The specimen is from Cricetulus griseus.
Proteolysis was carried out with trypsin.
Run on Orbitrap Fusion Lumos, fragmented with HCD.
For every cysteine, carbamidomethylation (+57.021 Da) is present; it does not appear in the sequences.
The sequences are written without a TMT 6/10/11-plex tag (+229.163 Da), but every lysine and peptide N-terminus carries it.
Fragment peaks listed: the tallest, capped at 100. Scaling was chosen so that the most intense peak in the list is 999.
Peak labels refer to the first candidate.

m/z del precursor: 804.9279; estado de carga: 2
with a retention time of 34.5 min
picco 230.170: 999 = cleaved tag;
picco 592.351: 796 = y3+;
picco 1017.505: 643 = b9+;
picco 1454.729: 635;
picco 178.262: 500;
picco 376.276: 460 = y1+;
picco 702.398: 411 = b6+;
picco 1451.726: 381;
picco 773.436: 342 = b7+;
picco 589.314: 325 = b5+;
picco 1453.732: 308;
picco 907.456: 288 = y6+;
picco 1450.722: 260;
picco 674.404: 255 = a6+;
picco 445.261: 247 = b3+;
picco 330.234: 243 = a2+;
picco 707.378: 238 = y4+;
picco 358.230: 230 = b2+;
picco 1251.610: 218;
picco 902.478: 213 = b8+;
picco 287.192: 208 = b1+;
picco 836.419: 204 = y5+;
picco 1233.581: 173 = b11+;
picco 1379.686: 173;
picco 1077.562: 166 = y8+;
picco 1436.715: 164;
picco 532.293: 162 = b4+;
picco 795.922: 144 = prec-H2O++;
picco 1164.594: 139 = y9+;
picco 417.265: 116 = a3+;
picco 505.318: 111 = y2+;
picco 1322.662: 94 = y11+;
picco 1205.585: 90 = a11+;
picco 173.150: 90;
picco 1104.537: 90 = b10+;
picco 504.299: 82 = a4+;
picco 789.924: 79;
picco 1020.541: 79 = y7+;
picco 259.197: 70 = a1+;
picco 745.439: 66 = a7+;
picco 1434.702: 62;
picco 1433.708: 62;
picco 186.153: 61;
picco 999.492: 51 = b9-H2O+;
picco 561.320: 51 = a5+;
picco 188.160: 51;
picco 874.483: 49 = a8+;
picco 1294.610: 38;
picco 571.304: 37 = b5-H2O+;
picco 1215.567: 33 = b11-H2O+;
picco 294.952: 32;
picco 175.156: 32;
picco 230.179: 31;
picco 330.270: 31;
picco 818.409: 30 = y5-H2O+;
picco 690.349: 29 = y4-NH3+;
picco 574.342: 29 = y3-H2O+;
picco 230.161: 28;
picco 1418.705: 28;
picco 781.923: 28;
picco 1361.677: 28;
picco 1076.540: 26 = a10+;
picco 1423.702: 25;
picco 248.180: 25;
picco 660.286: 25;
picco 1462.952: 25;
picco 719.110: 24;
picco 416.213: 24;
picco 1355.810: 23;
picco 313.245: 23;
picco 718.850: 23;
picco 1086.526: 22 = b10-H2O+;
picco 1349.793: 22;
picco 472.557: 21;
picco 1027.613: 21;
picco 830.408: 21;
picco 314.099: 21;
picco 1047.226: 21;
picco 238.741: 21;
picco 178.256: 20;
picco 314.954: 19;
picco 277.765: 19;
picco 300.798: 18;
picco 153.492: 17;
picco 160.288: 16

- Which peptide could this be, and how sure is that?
  GASSGLAEDSEK
Probability: 0.99
Other contenders: none in contention

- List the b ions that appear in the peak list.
  b1, b2, b3, b4, b5, b6, b7, b8, b9, b10 and b11.

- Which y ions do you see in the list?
  y1, y2, y3, y4, y5, y6, y7, y8, y9 and y11.